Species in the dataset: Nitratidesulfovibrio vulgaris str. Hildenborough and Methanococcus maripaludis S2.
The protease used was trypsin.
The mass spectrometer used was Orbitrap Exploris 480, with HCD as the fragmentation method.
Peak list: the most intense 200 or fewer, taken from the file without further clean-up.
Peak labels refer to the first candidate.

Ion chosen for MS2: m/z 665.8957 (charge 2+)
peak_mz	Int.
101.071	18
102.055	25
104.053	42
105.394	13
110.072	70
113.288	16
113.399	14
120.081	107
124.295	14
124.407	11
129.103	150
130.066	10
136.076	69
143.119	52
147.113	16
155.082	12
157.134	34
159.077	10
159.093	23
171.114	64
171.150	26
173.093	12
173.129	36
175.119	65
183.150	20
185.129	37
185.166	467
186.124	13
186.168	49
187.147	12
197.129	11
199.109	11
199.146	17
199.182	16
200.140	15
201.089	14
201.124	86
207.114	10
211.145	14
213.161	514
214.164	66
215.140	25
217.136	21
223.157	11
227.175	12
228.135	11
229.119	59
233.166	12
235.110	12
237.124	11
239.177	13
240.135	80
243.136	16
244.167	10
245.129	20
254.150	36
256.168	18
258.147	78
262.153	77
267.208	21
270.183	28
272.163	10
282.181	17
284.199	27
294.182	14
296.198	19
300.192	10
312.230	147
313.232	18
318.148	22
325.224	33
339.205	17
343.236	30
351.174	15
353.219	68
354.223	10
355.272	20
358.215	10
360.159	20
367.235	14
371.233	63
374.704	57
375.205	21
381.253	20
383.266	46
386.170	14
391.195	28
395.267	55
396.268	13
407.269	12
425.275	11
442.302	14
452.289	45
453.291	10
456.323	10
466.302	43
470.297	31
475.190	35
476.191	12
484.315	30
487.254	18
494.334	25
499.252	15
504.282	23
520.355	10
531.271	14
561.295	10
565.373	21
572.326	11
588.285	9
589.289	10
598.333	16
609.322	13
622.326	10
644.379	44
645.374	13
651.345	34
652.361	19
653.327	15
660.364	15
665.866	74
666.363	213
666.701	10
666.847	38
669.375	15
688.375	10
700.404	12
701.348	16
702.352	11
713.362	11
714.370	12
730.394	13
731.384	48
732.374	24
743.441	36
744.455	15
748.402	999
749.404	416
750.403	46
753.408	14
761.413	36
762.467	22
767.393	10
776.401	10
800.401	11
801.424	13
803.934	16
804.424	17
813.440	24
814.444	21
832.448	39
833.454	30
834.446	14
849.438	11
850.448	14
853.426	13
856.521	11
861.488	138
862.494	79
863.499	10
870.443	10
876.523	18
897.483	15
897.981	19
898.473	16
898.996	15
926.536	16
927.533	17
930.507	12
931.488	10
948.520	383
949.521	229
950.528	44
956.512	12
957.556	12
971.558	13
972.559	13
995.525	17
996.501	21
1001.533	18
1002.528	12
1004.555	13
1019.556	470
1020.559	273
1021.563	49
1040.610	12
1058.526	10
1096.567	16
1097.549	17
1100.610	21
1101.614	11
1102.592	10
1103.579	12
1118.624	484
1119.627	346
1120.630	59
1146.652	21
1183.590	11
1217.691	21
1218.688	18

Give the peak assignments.
y1 at 175.119, y2 at 262.153, y3 at 391.195, y4 at 504.282, y5 at 651.345, y6 at 748.402, y6^2+ at 374.704, y7 at 861.488, y8 at 948.520, y9 at 1019.556, y10 at 1118.624, y11 at 1217.691, b2 at 213.161, b3 at 312.230, b4 at 383.266, b5 at 470.297, y4-NH3 at 487.254, y6-H2O at 730.394, y8-H2O at 930.507, y8-NH3 at 931.488, y10-H2O at 1100.610, b5-H2O at 452.289, b6-H2O at 565.373, a2 at 185.166, a4 at 355.272, a5 at 442.302, VA-CO internal at 143.119, AS internal at 159.077, VA internal at 171.114, VV-CO internal at 171.150, SL-CO internal at 173.129, LP-CO internal at 183.150, VV internal at 199.146, SL internal at 201.124, LP internal at 211.145, LE-CO internal at 215.140, PF-CO internal at 217.136, VAS-H2O internal at 240.135, LE internal at 243.136, PF internal at 245.129, ASL-H2O internal at 254.150, VAS internal at 258.147, VVA internal at 270.183, ASL internal at 272.163, LPF internal at 358.215, VASL internal at 371.233, imm(E) at 102.055, imm(F) at 120.081, a2 13C at 186.168, b2 13C at 214.164, b3 13C at 313.232, y6^2+ 13C at 375.205, b5-H2O 13C at 453.291, y6 13C at 749.404, y6 13C2 at 750.403, y7 13C at 862.494, y7 13C2 at 863.499, y8 13C at 949.521, y8 13C2 at 950.528, y9 13C at 1020.559, y9 13C2 at 1021.563, y10-H2O 13C at 1101.614, y10 13C at 1119.627, y10 13C2 at 1120.630, y11 13C at 1218.688

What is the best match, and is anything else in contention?
LVVASLPFLESR (secure, 99%)
Probably co-isolated: FSTYATWWIR/2 at m/z 665.84, with b2 at 235.110, y4 at 660.364, y5 at 761.413, y6 at 832.448, y8 at 1096.567, y9 at 1183.590